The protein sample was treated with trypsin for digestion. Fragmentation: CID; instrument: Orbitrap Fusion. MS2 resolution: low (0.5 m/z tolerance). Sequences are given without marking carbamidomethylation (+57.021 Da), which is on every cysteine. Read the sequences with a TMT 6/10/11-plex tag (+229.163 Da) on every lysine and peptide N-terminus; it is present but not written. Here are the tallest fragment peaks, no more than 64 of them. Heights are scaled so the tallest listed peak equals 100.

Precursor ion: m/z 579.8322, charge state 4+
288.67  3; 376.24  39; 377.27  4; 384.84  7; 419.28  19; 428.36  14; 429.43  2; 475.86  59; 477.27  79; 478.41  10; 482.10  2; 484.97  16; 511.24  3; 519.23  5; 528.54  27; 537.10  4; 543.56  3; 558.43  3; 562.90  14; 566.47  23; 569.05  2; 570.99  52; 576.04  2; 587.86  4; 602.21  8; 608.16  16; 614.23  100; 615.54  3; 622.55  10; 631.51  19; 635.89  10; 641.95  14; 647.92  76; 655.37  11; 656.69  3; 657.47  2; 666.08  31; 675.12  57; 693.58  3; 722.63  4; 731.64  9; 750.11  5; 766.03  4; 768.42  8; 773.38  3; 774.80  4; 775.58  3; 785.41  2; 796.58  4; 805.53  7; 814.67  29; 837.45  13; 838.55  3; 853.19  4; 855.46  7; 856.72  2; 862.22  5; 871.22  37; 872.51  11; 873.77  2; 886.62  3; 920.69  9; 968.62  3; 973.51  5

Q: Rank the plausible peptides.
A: QAPELSLSSQDLELVTK
ID confidence: 99%

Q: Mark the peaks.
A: y1 at 376.24; y1 13C at 377.27; b6++ at 428.36; y2 at 477.27; y2 13C at 478.41; b7++ at 484.97; b8++ at 528.54; y3-H2O at 558.43; b9-H2O++ at 562.90; y8++ at 587.86; y9-H2O++ at 622.55; y9++ at 631.51; b10++ at 635.89; b4 at 655.37; y10++ at 675.12; y11++ at 731.64; b5 at 768.42; b13++ at 814.67; b6-H2O at 837.45; b6-H2O 13C at 838.55; b6 at 855.46; b14++ at 871.22; b15++ at 920.69; b7 at 968.62

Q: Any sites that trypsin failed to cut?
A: The peptide contains none.

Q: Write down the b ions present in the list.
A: b4, b5, b6, b7, b8, b10, b13, b14 and b15.

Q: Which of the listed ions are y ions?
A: y1, y2, y8, y9, y10 and y11.